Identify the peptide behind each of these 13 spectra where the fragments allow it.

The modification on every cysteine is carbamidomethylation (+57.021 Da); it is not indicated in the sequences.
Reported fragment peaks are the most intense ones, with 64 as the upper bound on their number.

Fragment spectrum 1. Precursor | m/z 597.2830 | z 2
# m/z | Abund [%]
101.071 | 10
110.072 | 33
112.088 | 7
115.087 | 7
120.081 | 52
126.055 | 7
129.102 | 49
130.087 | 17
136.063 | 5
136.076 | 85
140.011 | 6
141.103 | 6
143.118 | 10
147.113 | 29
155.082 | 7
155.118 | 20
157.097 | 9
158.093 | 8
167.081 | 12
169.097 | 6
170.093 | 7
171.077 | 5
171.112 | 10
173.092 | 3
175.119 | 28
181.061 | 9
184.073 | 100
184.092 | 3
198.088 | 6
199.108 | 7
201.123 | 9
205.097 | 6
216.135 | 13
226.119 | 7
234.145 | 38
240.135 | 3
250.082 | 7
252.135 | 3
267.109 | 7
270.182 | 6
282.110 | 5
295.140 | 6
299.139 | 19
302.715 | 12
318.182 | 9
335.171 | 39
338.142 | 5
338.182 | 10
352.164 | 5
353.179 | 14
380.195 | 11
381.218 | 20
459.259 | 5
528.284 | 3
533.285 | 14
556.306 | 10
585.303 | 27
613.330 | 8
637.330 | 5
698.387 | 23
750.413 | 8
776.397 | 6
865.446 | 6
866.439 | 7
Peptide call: QS(ph)SILGFFSK [fair] / QSS(ph)ILGFFSK [speculative]
Annotated peaks for the leading candidate: a(1) = 101.07 | imm F = 120.08 | y(1)-H2O = 129.10 | y(1)-NH3 = 130.09 | y(1) = 147.11 | b(2)-H3PO4 = 198.09 | y(2)-H2O = 216.14 | y(2) = 234.15 | internal-LGF = 318.18 | internal-GFF = 352.16 | y(3) = 381.22 | y(4) = 528.28 | y(5) = 585.30 | y(6) = 698.39

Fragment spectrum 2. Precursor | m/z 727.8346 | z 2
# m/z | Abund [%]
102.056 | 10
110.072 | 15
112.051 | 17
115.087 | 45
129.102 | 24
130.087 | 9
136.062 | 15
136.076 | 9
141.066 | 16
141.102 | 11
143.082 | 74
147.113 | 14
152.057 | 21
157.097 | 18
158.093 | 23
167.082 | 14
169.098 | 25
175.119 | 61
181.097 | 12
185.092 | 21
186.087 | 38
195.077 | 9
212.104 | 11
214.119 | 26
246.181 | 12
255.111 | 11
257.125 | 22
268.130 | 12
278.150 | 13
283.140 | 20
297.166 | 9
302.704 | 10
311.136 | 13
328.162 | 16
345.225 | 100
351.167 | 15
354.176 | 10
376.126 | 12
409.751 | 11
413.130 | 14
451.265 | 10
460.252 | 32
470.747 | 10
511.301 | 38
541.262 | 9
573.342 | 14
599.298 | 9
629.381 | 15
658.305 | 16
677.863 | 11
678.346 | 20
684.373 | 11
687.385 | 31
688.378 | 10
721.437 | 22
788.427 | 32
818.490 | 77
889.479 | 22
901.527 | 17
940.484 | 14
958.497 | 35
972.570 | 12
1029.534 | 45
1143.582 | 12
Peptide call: AAANAS(ph)TTNLDGLR [firm]
Annotated peaks: a(2) = 115.09 | b(2) = 143.08 | y(1)-NH3 = 158.09 | y(1) = 175.12 | internal-AN = 186.09 | b(3) = 214.12 | internal-AAN = 257.13 | b(4)-NH3 = 311.14 | b(4) = 328.16 | y(3) = 345.23 | y(4) = 460.25 | y(5) = 573.34 | y(6) = 687.39 | y(6) M+1 = 688.38 | y(7) = 788.43 | y(8) = 889.48 | y(9)-H3PO4 = 958.50 | y(10)-H3PO4 = 1029.53 | y(11)-H3PO4 = 1143.58

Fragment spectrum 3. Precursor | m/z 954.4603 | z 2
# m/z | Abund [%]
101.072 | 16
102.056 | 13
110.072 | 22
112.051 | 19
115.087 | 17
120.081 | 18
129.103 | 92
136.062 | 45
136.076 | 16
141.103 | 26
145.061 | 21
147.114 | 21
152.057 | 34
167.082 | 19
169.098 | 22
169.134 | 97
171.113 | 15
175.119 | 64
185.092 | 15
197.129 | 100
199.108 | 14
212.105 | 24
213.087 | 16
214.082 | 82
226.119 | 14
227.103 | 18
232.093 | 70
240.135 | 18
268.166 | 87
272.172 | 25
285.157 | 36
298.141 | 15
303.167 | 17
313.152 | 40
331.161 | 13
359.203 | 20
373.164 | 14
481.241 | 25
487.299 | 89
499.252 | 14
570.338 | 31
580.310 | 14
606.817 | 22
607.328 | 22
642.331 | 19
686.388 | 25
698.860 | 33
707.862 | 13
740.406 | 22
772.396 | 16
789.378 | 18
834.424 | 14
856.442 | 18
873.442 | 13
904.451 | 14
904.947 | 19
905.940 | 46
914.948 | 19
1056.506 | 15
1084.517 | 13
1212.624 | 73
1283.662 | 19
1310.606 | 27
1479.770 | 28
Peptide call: SGSVPVAPELTSDT(ph)PSRK [good]
Annotated peaks: imm E = 102.06 | y(1)-H2O = 129.10 | b(2) = 145.06 | y(1) = 147.11 | b(3)-H2O = 214.08 | b(3) = 232.09 | internal-PVA = 268.17 | internal-APE = 298.14 | a(4) = 303.17 | b(4)-H2O = 313.15 | b(4) = 331.16 | y(4) = 487.30 | y(5)-H3PO4 = 570.34 | b(7)-H2O = 580.31 | y(11)-H3PO4++ = 606.82 | y(11)-H3PO4++ M+1 = 607.33 | y(12)-H3PO4++ = 642.33 | y(7)-H3PO4 = 772.40 | y(14)++ = 789.38 | y(8)-H3PO4 = 873.44 | y(9) = 1084.52 | y(11)-H3PO4 = 1212.62 | y(12)-H3PO4 = 1283.66 | y(11) = 1310.61 | y(14)-H3PO4 = 1479.77

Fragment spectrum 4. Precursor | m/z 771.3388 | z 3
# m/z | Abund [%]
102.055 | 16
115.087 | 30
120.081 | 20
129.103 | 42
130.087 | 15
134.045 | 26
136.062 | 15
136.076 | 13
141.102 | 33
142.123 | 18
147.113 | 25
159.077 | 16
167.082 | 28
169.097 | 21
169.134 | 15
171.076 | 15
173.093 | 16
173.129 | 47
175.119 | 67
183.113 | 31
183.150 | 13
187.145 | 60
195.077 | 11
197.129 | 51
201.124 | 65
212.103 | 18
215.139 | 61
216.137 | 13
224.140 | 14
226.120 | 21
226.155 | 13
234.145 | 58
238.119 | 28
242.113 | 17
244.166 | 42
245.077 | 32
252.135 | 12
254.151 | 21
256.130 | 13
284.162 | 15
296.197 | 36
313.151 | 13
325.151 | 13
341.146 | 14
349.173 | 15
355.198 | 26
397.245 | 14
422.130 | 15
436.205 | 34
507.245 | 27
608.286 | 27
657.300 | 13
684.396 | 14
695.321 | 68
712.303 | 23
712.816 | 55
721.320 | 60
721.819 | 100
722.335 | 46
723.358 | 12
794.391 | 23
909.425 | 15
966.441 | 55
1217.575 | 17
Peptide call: none found

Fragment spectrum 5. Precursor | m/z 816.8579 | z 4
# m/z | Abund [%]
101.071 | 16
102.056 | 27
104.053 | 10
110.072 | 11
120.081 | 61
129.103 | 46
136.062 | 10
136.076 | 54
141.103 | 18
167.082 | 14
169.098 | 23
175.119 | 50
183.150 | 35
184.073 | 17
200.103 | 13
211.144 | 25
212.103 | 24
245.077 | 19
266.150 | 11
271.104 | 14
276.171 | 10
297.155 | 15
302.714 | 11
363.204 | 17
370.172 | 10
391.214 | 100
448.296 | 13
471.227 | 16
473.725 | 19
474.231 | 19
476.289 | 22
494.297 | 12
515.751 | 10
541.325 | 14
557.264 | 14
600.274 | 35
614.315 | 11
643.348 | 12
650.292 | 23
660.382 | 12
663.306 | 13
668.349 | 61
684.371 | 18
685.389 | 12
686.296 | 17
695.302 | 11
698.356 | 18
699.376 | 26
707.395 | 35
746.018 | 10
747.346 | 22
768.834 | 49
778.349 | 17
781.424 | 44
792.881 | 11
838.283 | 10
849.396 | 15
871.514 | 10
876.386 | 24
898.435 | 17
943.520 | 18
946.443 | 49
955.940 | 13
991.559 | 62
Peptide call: unknown

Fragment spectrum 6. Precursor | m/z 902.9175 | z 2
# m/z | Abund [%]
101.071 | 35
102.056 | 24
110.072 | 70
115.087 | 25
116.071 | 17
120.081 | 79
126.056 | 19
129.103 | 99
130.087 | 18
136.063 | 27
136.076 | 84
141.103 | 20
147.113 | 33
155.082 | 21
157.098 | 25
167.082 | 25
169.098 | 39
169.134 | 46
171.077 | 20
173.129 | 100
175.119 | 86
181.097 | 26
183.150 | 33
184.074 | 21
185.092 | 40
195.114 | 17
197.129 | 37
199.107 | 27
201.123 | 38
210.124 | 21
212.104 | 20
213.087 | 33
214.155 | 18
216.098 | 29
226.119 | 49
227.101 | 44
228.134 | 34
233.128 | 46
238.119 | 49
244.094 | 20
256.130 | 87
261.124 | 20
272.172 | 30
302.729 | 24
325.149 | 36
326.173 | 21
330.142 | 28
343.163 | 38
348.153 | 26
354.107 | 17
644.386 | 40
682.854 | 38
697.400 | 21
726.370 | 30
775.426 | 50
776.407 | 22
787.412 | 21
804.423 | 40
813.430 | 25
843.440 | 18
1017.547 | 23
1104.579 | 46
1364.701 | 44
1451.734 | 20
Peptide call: none found

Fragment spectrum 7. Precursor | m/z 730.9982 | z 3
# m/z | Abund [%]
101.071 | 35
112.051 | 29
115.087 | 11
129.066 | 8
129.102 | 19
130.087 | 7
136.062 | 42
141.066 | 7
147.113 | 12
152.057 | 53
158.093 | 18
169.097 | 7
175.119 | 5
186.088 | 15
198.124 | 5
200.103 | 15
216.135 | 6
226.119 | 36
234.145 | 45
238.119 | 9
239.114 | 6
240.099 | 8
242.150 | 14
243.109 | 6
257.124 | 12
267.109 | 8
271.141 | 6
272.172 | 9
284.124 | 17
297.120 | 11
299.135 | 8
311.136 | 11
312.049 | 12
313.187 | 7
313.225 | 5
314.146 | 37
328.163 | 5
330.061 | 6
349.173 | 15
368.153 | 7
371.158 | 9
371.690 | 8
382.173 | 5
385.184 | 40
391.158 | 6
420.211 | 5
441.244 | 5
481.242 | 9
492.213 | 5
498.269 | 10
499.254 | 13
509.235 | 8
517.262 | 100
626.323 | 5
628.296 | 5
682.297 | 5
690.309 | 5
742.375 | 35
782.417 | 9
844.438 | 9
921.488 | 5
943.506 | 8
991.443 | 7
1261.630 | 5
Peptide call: NAQAIQQAAGNSS(ph)QPQPADSK [tentative] / NAQAIQQAAGNS(ph)SQPQPADSK [tentative]
Annotated peaks for the leading candidate: imm Q = 101.07 | internal-AG = 129.07 | y(1)-H2O = 129.10 | y(1)-NH3 = 130.09 | y(1) = 147.11 | a(2) = 158.09 | internal-PA = 169.10 | b(2) = 186.09 | internal-QP-CO = 198.12 | internal-AQ = 200.10 | y(2)-H2O = 216.14 | internal-QP = 226.12 | y(2) = 234.15 | internal-IQ = 242.15 | internal-AGN = 243.11 | internal-QQ = 257.12 | internal-AQA = 271.14 | internal-PAD = 284.12 | b(3)-NH3 = 297.12 | internal-QAI = 313.19 | b(3) = 314.15 | internal-QQA = 328.16 | y(3) = 349.17 | b(4)-NH3 = 368.15 | internal-PADS = 371.16 | y(7)++ = 371.69 | b(4) = 385.18 | y(4) = 420.21 | internal-QAIQ = 441.24 | b(5)-NH3 = 481.24 | b(5) = 498.27 | y(5)-H2O = 499.25 | internal-PQPAD = 509.24 | y(5) = 517.26 | b(6) = 626.32 | y(6)-NH3 = 628.30 | y(7) = 742.38

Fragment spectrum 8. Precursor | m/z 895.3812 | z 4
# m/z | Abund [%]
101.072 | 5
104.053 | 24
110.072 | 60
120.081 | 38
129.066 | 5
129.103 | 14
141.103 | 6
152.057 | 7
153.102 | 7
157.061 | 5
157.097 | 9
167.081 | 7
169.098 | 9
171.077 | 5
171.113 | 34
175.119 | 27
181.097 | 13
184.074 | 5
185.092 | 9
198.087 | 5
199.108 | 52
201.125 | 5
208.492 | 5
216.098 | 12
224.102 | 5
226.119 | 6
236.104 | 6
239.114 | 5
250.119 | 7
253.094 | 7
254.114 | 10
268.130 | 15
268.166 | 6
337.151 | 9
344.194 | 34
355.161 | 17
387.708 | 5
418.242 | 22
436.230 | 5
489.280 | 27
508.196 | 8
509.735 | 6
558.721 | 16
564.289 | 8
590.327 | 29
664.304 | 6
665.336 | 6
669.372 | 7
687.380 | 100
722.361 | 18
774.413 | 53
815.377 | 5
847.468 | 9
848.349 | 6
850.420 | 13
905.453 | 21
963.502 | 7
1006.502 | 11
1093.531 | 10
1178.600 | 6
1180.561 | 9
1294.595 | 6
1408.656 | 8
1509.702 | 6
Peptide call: none found

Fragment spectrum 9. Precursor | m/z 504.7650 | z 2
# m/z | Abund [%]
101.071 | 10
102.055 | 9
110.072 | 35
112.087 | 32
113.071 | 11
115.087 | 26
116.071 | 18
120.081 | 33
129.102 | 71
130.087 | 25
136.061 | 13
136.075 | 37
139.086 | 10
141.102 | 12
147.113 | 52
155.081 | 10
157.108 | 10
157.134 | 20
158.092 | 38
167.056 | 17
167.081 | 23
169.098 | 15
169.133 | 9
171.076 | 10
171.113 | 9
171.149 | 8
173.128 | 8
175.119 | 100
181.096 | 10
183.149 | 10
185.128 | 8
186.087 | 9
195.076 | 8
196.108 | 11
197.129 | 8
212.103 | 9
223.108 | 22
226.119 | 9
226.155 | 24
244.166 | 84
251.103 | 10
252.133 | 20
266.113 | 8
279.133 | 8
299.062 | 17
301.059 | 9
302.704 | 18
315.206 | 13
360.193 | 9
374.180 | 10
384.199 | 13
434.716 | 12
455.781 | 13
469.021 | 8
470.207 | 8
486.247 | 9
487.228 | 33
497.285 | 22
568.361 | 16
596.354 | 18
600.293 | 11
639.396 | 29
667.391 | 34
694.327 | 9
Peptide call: RAS(ph)SIVAPK [firm]
Annotated peaks: imm R-NH3 = 112.09 | y(1)-H2O = 129.10 | y(1)-NH3 = 130.09 | y(1) = 147.11 | y(2)-H2O = 226.16 | y(2) = 244.17 | y(3) = 315.21 | b(7)-H2O++ = 374.18 | b(4)-H3PO4 = 384.20 | precursor-H3PO4++ = 455.78 | b(5)-H3PO4 = 497.29 | b(6)-H3PO4 = 596.35 | b(7)-H3PO4 = 667.39 | b(6) = 694.33

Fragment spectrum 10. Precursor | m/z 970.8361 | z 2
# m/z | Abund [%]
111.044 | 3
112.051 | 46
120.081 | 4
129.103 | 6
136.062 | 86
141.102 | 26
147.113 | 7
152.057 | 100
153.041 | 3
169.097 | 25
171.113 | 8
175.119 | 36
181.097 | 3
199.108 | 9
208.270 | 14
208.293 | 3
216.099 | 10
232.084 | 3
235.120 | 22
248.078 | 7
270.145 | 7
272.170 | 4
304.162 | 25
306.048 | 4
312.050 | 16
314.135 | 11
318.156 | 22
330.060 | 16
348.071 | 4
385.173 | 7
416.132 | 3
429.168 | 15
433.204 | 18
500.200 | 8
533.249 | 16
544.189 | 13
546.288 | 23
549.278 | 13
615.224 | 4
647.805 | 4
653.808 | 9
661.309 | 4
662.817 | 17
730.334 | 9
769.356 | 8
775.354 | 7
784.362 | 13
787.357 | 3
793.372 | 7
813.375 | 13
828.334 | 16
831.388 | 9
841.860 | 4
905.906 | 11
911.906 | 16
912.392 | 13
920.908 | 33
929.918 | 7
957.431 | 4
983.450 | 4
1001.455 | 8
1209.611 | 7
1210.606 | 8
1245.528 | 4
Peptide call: APTDDDES(ph)TTS(ph)DIEER [fair] / APTDDDEST(ph)TS(ph)DIEER [speculative] / APTDDDES(ph)TT(ph)SDIEER [speculative]
Annotated peaks for the leading candidate: a(2) = 141.10 | b(2) = 169.10 | y(1) = 175.12 | b(3) = 270.15 | y(2) = 304.16 | internal-PTD = 314.14 | b(4) = 385.17 | internal-PTDD = 429.17 | y(3) = 433.20 | b(5) = 500.20 | internal-PTDDD = 544.19 | y(4) = 546.29 | b(6) = 615.22 | y(6)-H3PO4 = 730.33 | y(7)-H3PO4 = 831.39

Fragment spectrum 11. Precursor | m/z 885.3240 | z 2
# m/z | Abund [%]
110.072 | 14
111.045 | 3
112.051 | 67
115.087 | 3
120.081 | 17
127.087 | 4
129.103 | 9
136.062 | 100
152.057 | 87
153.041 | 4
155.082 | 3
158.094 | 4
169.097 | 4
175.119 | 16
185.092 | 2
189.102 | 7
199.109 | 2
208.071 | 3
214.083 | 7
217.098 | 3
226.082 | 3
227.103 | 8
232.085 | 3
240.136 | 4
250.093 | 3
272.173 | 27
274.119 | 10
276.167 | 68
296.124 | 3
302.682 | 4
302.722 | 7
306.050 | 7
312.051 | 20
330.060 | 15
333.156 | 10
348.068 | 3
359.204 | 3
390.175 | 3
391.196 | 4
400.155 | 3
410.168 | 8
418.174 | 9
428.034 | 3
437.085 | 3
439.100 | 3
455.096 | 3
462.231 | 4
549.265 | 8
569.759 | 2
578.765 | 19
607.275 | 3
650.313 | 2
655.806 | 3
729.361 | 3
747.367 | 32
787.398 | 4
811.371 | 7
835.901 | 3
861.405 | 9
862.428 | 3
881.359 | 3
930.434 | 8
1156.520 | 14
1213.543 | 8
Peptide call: SGS(ph)FGPES(ph)NPTSADTR [fair] / S(ph)GSFGPES(ph)NPTSADTR [speculative]
Annotated peaks for the leading candidate: imm F = 120.08 | y(1)-NH3 = 158.09 | y(1) = 175.12 | b(3)-H3PO4 = 214.08 | y(2) = 276.17 | y(3) = 391.20 | b(5)-H3PO4 = 418.17 | y(4) = 462.23 | y(5) = 549.27 | y(11)-H3PO4++ = 578.77 | y(12)-H3PO4++ = 607.28 | y(6) = 650.31 | y(7)-H2O = 729.36 | y(7) = 747.37 | y(8) = 861.41 | y(9)-H3PO4 = 930.43 | y(11)-H3PO4 = 1156.52 | y(12)-H3PO4 = 1213.54

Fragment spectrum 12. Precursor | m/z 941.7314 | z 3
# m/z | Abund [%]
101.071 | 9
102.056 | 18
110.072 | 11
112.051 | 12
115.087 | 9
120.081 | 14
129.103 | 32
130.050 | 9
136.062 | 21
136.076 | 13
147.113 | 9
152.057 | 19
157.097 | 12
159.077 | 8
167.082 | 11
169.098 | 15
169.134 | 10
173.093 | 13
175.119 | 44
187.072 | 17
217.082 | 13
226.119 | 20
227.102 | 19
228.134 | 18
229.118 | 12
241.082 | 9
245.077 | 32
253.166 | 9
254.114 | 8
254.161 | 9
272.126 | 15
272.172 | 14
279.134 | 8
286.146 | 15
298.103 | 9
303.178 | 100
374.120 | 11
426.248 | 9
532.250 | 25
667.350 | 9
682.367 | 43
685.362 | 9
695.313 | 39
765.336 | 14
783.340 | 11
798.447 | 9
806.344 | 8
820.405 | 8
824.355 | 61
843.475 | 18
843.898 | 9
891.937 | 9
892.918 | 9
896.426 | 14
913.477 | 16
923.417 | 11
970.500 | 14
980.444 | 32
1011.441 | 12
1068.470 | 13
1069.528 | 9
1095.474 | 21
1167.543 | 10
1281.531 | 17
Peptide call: unknown

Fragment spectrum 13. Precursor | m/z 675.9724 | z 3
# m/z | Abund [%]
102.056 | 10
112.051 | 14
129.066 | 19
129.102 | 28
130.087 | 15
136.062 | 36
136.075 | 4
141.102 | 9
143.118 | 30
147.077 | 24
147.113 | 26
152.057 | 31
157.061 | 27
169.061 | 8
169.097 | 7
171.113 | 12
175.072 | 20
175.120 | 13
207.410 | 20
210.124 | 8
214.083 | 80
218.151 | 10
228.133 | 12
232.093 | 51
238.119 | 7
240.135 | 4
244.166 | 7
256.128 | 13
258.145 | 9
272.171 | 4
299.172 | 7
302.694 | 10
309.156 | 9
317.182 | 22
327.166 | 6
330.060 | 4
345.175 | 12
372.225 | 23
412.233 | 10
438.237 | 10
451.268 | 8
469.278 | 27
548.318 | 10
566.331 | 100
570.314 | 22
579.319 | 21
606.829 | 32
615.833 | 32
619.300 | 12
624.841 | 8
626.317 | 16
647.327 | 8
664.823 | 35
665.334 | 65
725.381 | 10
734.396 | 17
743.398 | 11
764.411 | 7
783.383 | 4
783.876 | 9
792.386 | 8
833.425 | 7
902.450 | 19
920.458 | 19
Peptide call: unknown

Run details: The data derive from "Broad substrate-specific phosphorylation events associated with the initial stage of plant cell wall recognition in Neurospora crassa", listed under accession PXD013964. The sample is from Neurospora crassa. Measured on Q Exactive.